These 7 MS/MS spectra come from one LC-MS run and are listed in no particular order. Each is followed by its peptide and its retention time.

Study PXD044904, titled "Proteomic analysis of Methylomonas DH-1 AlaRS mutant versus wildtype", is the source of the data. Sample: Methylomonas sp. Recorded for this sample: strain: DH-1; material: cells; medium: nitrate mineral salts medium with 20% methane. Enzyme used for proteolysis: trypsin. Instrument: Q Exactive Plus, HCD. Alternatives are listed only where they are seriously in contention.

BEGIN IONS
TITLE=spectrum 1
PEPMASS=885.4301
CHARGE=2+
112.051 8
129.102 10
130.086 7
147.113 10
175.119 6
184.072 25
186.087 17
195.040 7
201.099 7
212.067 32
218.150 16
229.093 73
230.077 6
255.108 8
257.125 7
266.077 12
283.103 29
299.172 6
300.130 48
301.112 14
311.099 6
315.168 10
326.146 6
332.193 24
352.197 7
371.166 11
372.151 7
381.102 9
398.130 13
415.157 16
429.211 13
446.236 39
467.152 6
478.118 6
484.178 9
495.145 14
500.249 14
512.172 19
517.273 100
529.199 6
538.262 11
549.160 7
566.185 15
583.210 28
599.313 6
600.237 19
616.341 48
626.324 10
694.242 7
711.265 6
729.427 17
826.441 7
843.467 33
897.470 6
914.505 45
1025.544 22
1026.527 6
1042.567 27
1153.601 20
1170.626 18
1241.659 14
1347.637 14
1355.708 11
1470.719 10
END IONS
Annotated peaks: y1 +K 147.113, y2 +A 218.150, y3 +N 332.193, y4 +N 446.236, y5 +A 517.273, y6 +V 616.341, y7 +L 729.427, y8 +N 843.467, y9 +A 914.505, y10 +Q 1042.567, y11 +Q 1170.626, y12 +A 1241.659, y13 +N 1355.708, y14 +D 1470.719, b2 +NN 229.093, b3 +A 300.130, b4 +D 415.157, b5 +N 529.199, b6 +A 600.237, y1-H2O 129.102, y1-NH3 130.086, y3-NH3 315.168, y4-NH3 429.211, y5-NH3 500.249, y6-NH3 599.313, y8-NH3 826.441, y9-NH3 897.470, y10-NH3 1025.544, y11-NH3 1153.601, b2-NH3 212.067, b3-NH3 283.103, b4-NH3 398.130, b5-NH3 512.172, b6-NH3 583.210, b7-NH3 711.265, a2 201.099, int. NA 186.087, int. DN 230.077, int. QQ 257.125, int. ANL 299.172, int. NAD 301.112, int. ANNA 371.166, int. ADNA 372.151
Sequence: NNADNAQQANLVANNAK
Certainty: 99%
RT (min): 16.4

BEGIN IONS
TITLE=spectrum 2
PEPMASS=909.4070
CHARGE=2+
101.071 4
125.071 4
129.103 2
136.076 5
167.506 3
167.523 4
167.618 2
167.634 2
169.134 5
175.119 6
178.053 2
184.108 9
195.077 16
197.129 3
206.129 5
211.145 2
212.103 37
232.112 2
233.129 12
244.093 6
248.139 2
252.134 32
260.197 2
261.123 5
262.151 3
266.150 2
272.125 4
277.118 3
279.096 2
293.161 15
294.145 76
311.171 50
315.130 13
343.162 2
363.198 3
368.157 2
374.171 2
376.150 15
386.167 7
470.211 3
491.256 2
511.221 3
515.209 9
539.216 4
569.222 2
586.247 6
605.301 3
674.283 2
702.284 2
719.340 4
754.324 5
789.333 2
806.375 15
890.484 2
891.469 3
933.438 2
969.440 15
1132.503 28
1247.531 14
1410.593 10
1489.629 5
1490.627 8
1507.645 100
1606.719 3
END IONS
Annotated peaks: y1 +R 175.119, y2 +S 262.151, y3 +T 363.198, y4 +Q 491.256, y5 +N 605.301, y6 +N 719.340, y7 +S 806.375, y8 +Y 969.440, y9 +Y 1132.503, y10 +D 1247.531, y11 +Y 1410.593, y12 +P 1507.645, y12++ 754.324, y13 +V 1606.719, b2 +NP 212.103, b3 +V 311.171, y12-H2O 1489.629, y12-NH3 1490.627, b2-NH3 195.077, b3-H2O 293.161, b3-NH3 294.145, a2 184.108, int. PV-CO 169.134, int. PV 197.129, int. PY-CO 233.129, int. PY 261.123, int. YD 279.096, int. PYD 376.150, int. PYDY 539.216, immonium Q 101.071, immonium Y 136.076
Sequence: NPVPYDYYSNNQTSR
Certainty: 99%
RT (min): 21.7

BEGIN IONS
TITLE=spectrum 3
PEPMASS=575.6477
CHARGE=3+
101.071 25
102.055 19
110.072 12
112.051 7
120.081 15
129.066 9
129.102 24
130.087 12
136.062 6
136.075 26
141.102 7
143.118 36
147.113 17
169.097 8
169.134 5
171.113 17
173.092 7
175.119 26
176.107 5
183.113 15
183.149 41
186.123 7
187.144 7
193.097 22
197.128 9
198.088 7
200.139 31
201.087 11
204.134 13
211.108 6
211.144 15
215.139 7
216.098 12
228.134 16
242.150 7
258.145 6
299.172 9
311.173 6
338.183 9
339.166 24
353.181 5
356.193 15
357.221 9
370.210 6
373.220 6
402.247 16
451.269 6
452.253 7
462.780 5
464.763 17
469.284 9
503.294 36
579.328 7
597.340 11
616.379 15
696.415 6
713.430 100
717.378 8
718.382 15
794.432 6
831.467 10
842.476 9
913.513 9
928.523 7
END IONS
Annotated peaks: y1 +R 175.119, y4 +GVA 402.247, y5 +T 503.294, y6 +L 616.379, y7 +P 713.430, y7++ 357.221, y8 +E 842.476, y9 +A 913.513, b2 +QV 228.134, b3 +Q 356.193, b5 +LQ 597.340, b2-NH3 211.108, b3-H2O 338.183, b3-NH3 339.166, b4-H2O 451.269, b4-NH3 452.253, b5-H2O 579.328, a1 101.071, a2 200.139, int. VA-CO 143.118, int. VA 171.113, int. AE-CO 173.092, int. PL-CO 183.149, int. LT-CO 187.144, int. LT-H2O 197.128, int. QS-H2O 198.088, int. AE 201.087, int. PL 211.144, int. LT 215.139, int. QS 216.098, int. QL 242.150, int. TGV 258.145, int. QLQ 370.210, immonium E 102.055
Sequence: QVQLQSQAEPLTGVAR
Certainty: 99%
RT (min): 24.4

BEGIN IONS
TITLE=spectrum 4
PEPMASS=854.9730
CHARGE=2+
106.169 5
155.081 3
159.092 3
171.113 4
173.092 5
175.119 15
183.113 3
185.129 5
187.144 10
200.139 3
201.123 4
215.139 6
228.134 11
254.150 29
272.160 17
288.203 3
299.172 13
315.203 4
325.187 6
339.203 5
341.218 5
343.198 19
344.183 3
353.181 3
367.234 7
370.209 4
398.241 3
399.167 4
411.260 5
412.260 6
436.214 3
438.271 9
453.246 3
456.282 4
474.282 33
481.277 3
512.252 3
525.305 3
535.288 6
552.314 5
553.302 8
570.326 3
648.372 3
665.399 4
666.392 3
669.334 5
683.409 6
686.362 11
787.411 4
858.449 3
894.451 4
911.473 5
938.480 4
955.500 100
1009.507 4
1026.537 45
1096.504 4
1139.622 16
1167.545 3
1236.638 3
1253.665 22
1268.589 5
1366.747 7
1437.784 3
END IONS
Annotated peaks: y1 +R 175.119, y2 +L 288.203, y3 +W 474.282, y5 +PD 686.362, y6 +T 787.411, y7 +A 858.449, y8 +P 955.500, y9 +A 1026.537, y10 +L 1139.622, y11 +N 1253.665, y12 +L 1366.747, y13 +A 1437.784, b2 +AT 173.092, b3 +V 272.160, b4 +A 343.198, b5 +L 456.282, b6 +N 570.326, b7 +L 683.409, y5-NH3 669.334, y8-NH3 938.480, y9-NH3 1009.507, y11-NH3 1236.638, b2-H2O 155.081, b3-H2O 254.150, b4-H2O 325.187, b5-H2O 438.271, b6-H2O 552.314, b6-NH3 553.302, b7-H2O 665.399, a4 315.203, int. VA 171.113, int. TV-H2O 183.113, int. AL 185.129, int. LN-CO 200.139, int. TV 201.123, int. LN 228.134, int. ALN 299.172, int. LNL 341.218, int. VALN 398.241, int. PDW 399.167, int. PDWL 512.252, immonium W 159.092
Sequence: ATVALNLAPATPDWLR
Certainty: 99%
Likely interfering peptide: TIEVTASDAAWEVYR (2+, m/z 855.92): b2 215.139, b3 344.183, y7 894.451, y9 1096.504, y10 1167.545, y11 1268.589
RT (min): 42.7

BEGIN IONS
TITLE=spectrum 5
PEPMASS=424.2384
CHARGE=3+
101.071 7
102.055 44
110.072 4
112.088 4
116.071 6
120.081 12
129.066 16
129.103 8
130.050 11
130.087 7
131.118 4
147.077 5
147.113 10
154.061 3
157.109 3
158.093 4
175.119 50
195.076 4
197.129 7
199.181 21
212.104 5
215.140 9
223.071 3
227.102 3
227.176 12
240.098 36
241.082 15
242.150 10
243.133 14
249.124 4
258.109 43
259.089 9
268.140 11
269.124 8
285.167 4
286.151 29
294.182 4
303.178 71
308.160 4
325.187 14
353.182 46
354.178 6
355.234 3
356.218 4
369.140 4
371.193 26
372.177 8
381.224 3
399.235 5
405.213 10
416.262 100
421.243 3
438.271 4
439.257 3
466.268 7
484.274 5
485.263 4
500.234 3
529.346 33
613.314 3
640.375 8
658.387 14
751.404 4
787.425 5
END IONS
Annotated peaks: y1 +R 175.119, y2 +Q 303.178, y3 +I 416.262, y4 +L 529.346, y5 +E 658.387, y6 +E 787.425, y9+++ +QLL 381.224, b2 +EQ 258.109, b3 +L 371.193, b4 +L 484.274, b5 +E 613.314, y1-H2O 157.109, y1-NH3 158.093, y2-H2O 285.167, y2-NH3 286.151, y3-NH3 399.235, y5-H2O 640.375, b2-H2O 240.098, b2-NH3 241.082, b3-H2O 353.182, b4-H2O 466.268, a1 102.055, int. LL-CO 199.181, int. LE-CO 215.140, int. LL 227.176, int. QL 242.150, int. LE 243.133, int. QLL 355.234, int. LLE 356.218, int. LEE 372.177, int. LLEE 485.263, immonium Q 101.071, immonium R-NH3 112.088
Sequence: EQLLEELIQR
Certainty: 99%
RT (min): 37.9

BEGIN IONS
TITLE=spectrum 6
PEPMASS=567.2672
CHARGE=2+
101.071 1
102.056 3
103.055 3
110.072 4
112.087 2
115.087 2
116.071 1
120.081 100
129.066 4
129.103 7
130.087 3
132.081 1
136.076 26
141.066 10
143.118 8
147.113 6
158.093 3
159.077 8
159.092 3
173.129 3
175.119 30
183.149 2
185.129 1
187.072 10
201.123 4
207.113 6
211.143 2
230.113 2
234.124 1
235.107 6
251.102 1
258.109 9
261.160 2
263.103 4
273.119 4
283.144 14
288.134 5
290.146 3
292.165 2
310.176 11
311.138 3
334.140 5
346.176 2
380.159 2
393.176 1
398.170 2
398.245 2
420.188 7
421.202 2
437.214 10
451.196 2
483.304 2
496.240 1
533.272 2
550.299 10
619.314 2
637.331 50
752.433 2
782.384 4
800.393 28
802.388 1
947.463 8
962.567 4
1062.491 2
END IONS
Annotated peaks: y1 +R 175.119, y2 +D 290.146, y3 +F 437.214, y4 +L 550.299, y5 +S 637.331, y6 +Y 800.393, y7 +F 947.463, y8 +D 1062.491, b2 +AD 187.072, b3 +F 334.140, y1-NH3 158.093, y2-NH3 273.119, y3-NH3 420.188, y4-NH3 533.272, y5-H2O 619.314, y6-H2O 782.384, a2 159.077, int. SL-CO 173.129, int. SL 201.123, int. DF-CO 235.107, int. YS 251.102, int. LF 261.160, int. DF 263.103, int. FY-CO 283.144, int. FY 311.138, int. FYS-H2O 380.159, int. FYS 398.170, immonium R-NH3 112.087, immonium F 120.081, immonium Y 136.076
Sequence: ADFYSLFDR
Certainty: 99%
RT (min): 38.6

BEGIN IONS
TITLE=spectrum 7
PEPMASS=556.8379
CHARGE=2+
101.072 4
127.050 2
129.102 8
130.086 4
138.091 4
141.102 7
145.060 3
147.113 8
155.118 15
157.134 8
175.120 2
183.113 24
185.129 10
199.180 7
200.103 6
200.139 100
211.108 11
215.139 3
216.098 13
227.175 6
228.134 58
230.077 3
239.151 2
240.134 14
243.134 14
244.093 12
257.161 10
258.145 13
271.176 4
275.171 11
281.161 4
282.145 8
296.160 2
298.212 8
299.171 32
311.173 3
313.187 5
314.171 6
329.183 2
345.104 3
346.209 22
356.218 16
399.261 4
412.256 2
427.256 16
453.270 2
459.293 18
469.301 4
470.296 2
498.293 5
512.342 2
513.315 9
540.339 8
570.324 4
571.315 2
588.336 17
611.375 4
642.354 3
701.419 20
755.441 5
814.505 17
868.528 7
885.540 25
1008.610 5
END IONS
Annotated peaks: y1 +K 147.113, y2 +Q 275.171, y3 +A 346.209, y4 +L 459.293, y5 +E 588.336, y6 +I 701.419, y7 +L 814.505, y8 +A 885.540, b2 +NL 228.134, b3 +A 299.171, b4 +L 412.256, y1-H2O 129.102, y1-NH3 130.086, y2-H2O 257.161, y2-NH3 258.145, y3-NH3 329.183, y5-H2O 570.324, b2-NH3 211.108, b3-H2O 281.161, b3-NH3 282.145, a2 200.139, a3 271.176, int. LA-CO 157.134, int. LA 185.129, int. LI-CO 199.180, int. AQ 200.103, int. IE-CO 215.139, int. LI 227.175, int. IE 243.134, int. ELA-H2O 296.160, int. LAL 298.212, int. LAQ 313.187, int. ELA 314.171, int. LIE 356.218, int. ALIE 427.256, int. LIEL 469.301, immonium Q 101.072
Sequence: NLALIELAQK
Certainty: 99%
RT (min): 32.5